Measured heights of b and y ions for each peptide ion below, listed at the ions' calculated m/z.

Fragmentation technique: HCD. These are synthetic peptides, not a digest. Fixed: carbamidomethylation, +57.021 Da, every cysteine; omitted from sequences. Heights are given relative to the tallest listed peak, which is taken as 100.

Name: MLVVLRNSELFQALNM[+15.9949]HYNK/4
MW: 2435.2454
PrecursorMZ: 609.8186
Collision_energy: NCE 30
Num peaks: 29
147.113 19 y(1)
245.132 92 b(2)
261.156 22 y(2)
344.200 18 b(3)
411.682 6 y(6)^2+
424.219 15 y(3)
468.224 8 y(7)^2+
503.742 12 y(8)^2+
521.789 3 b(9)^2+
561.278 13 y(4)
567.772 11 y(9)^2+
641.306 15 y(10)^2+
665.335 19 y(16)^3+
671.685 3 b(17)^3+
697.848 6 y(11)^2+
698.358 49 y(17)^3+
708.313 7 y(5)
715.895 8 b(12)^2+
726.040 13 b(18)^3+
731.381 100 y(18)^3+
769.076 24 y(19)^3+
822.356 34 y(6)
913.529 5 b(8)
935.440 23 y(7)
1006.477 32 y(8)
1042.571 7 b(9)
1134.536 11 y(9)
1155.655 4 b(10)
1281.604 3 y(10)

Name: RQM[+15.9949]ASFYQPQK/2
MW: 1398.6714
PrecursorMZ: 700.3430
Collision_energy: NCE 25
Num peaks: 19
147.113 7 y(1)
275.171 2 y(2)
372.224 100 y(3)
432.202 1 b(3)
450.705 4 b(7)^2+
500.283 4 y(4)
503.239 2 b(4)
514.735 3 b(8)^2+
563.261 3 b(9)^2+
590.271 3 b(5)
627.290 3 b(10)^2+
663.346 3 y(5)
737.340 11 b(6)
810.414 1 y(6)
900.403 15 b(7)
968.484 1 y(8)
1028.462 100 b(8)
1243.578 1 y(10)
1253.573 8 b(10)

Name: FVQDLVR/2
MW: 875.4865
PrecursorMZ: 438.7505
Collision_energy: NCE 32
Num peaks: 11
175.119 17 y(1)
247.144 9 b(2)
274.187 6 y(2)
315.682 1 y(5)^2+
365.216 1 y(6)^2+
375.203 1 b(3)
387.271 25 y(3)
490.230 1 b(4)
502.298 25 y(4)
630.357 100 y(5)
729.425 17 y(6)

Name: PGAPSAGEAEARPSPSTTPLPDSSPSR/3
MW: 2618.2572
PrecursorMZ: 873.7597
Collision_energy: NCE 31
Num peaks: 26
155.081 68 b(2)
175.119 23 y(1)
226.119 95 b(3)
323.171 13 b(4)
373.177 13 y(7)^2+
410.203 12 b(5)
478.246 6 y(9)^2+
481.241 18 b(6)
533.268 67 y(5)
667.305 11 b(8)
745.348 54 y(7)
832.897 12 b(18)^2+
858.432 9 y(8)
876.947 25 y(17)^2+
941.469 13 y(18)^2+
955.484 41 y(9)
976.987 39 y(19)^2+
1041.509 14 y(20)^2+
1070.019 69 y(21)^2+
1105.538 51 y(22)^2+
1149.054 42 y(23)^2+
1191.575 10 b(13)
1197.580 100 y(24)^2+
1233.099 13 y(25)^2+
1261.609 27 y(26)^2+
1375.660 10 b(15)

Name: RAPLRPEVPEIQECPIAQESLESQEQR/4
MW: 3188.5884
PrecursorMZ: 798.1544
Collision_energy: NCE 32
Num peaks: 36
175.119 12 y(1)
303.178 12 y(2)
382.552 2 b(10)^3+
410.743 2 b(7)^2+
420.247 3 b(11)^3+
432.220 9 y(3)
460.277 7 b(8)^2+
462.933 5 b(12)^3+
505.947 8 b(13)^3+
560.279 9 y(4)
573.325 34 b(10)^2+
594.383 2 b(5)
629.867 35 b(11)^2+
647.311 37 y(5)
653.016 2 b(17)^3+
693.896 42 b(12)^2+
738.716 5 b(19)^3+
757.876 3 y(13)^2+
758.418 68 b(13)^2+
776.353 34 y(6)
838.433 100 b(14)^2+
877.446 1 b(23)^3+
886.959 5 b(15)^2+
889.437 18 y(7)
943.501 37 b(16)^2+
976.469 38 y(8)
979.020 26 b(17)^2+
1043.049 7 b(18)^2+
1087.505 4 y(18)^2+
1105.512 19 y(9)
1107.570 7 b(19)^2+
1151.086 3 b(20)^2+
1233.571 17 y(10)
1304.608 20 y(11)
1417.692 1 y(12)
1514.745 4 y(13)

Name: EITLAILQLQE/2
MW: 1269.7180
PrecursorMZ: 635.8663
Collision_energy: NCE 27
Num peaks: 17
148.060 39 y(1)
243.134 30 b(2)
276.119 74 y(2)
344.182 22 b(3)
389.203 64 y(3)
457.266 16 b(4)
517.262 29 y(4)
528.303 100 b(5)
630.346 63 y(5)
641.387 77 b(6)
743.430 12 y(6)
754.471 28 b(7)
814.467 5 y(7)
882.529 29 b(8)
927.551 3 y(8)
995.614 17 b(9)
1028.599 4 y(9)

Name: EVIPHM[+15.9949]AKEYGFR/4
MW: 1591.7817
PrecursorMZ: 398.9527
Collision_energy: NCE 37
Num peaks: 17
175.119 67 y(1)
229.118 4 b(2)
271.640 4 y(4)^2+
322.187 10 y(2)
362.178 12 b(6)^2+
379.209 84 y(3)
385.519 11 y(9)^3+
400.208 4 y(6)^2+
417.869 3 y(10)^3+
509.245 11 y(8)^2+
542.272 100 y(4)
577.774 26 y(9)^2+
626.301 5 y(10)^2+
671.315 62 y(5)
799.410 14 y(6)
870.447 52 y(7)
1017.482 10 y(8)